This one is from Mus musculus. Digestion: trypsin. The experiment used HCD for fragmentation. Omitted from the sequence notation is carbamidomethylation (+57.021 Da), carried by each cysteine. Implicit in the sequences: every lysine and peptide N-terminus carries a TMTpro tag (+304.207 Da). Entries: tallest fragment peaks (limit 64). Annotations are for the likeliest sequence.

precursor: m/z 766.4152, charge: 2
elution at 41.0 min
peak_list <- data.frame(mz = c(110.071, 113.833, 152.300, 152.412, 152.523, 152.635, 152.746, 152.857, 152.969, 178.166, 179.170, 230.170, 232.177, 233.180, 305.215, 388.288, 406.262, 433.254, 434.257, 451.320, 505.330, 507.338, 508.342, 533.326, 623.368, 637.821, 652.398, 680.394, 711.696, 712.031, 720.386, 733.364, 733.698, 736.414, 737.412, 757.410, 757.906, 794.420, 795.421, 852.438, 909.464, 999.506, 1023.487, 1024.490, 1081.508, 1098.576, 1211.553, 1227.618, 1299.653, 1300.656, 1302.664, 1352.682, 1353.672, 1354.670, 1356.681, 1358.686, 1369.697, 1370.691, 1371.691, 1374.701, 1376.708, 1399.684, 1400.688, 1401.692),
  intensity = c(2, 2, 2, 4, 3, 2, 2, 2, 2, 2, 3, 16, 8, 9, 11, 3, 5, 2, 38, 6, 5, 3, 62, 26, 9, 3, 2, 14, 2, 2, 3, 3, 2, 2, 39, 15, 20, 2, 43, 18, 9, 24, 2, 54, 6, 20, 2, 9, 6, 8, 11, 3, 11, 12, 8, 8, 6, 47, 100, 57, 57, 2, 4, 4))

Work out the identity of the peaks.
mz,ion
451.320,y1
508.342,y2
623.368,y3
737.412,y4
852.438,y5
999.506,y6
1098.576,y7
434.257,b1
533.326,b2
680.394,b3
795.421,b4
909.464,b5
1024.490,b6
1081.508,b7
720.386,y4-NH3
406.262,a1
505.330,a2
652.398,a3
757.410,p-H2O^2
757.906,p-NH3^2
305.215,tag ion

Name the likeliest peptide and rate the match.
EVFDNDGK
Confidence: 0.99

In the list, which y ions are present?
y1, y2, y3, y4, y5, y6 and y7.